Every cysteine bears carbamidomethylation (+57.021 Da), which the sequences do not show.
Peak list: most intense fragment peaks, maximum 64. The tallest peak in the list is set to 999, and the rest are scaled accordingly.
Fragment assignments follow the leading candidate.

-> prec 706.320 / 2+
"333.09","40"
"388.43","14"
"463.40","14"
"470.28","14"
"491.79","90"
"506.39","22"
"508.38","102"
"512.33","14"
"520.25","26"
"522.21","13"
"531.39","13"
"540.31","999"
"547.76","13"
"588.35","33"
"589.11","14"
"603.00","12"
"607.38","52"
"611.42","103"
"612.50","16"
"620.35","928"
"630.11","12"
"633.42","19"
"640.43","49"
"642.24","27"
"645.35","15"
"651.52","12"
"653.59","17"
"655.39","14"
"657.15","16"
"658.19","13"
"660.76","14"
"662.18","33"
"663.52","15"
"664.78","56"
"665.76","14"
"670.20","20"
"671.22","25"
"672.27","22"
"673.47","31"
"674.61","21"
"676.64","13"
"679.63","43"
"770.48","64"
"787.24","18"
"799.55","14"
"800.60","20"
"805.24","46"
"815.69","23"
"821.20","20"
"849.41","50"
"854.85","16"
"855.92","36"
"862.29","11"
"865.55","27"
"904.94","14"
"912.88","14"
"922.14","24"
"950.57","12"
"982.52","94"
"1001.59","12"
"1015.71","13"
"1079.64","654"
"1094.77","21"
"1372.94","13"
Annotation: 333.09 [b3]; 491.79 [y8²⁺]; 506.39 [y4]; 540.31 [y9²⁺]; 607.38 [y5]; 611.42 [y10-H2O²⁺]; 620.35 [y10²⁺]; 642.24 [b6]; 770.48 [y6]; 805.24 [b7]; 982.52 [y8]; 1079.64 [y9]
Peptide call: TACPPDYTLAM[Oxidation]R
Probability: 0.99
Alternatives: none close
Modifications: oxidation on M11
Molecular formula: C59H94N16O20S2
Calculated mass: 1410.6272 Da
Bonds covered: 6 of 11
Residues whose order the peaks leave open: T1-A2, P5-D6, L9-R12

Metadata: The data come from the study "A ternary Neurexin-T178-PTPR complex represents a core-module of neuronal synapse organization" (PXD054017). Species in the dataset: Mus musculus and Rattus norvegicus. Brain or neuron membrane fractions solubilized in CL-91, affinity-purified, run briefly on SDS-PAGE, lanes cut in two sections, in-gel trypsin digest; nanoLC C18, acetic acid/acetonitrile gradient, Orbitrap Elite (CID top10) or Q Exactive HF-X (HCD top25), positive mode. Sample details: material: brain membrane fraction; genotype: HA-NLGN1 knock-in; treatment: affinity purification with anti-HA-NLGN1; method: Orbitrap Elite, CID top10. Cleaved with trypsin. Fragment tolerance: 0.5 m/z.